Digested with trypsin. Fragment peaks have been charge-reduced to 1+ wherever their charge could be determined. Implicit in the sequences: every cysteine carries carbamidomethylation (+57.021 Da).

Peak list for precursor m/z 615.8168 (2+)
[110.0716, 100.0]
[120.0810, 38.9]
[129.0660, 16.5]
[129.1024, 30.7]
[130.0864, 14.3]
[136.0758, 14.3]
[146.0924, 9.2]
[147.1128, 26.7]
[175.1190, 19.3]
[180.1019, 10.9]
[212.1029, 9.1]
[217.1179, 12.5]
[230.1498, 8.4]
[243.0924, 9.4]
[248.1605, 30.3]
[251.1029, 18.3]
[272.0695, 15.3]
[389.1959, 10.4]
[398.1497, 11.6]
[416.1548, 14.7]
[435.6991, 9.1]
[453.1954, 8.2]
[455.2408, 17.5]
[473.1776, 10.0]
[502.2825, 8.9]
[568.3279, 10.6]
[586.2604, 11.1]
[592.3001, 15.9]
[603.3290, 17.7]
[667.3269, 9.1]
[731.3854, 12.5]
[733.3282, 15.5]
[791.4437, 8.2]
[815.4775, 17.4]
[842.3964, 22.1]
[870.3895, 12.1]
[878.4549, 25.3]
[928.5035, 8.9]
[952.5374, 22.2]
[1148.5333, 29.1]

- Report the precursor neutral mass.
  1229.619 Da, where the mass equals 2 times (m/z − 1.00728).

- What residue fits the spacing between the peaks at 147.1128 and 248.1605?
  The residue mass of threonine (T) is 101.0477, which matches the gap of 101.0477.

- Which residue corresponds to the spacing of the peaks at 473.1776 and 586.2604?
  Measured gap 113.0828 versus residue mass 113.0841: a match to leucine or isoleucine (L/I).

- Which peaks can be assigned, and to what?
    110.0716 immonium H
  120.0810 immonium F
  129.1024 y1-H2O
  130.0864 y1-NH3
  136.0758 immonium Y
  147.1128 y1
  230.1498 y2-H2O
  248.1605 y2
  251.1029 a2
  398.1497 b3-H2O
  416.1548 b3
  435.6991 b7 2+
  455.2408 int HGLF
  473.1776 b4
  586.2604 b5
  733.3282 b6
  815.4775 y7
  842.3964 a7
  870.3895 b7
  952.5374 y8

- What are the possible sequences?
  DYHGLFHITK (prob. 99%)

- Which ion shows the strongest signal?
  The signal at m/z 110.0716 is annotated immonium H: the immonium ion of histidine.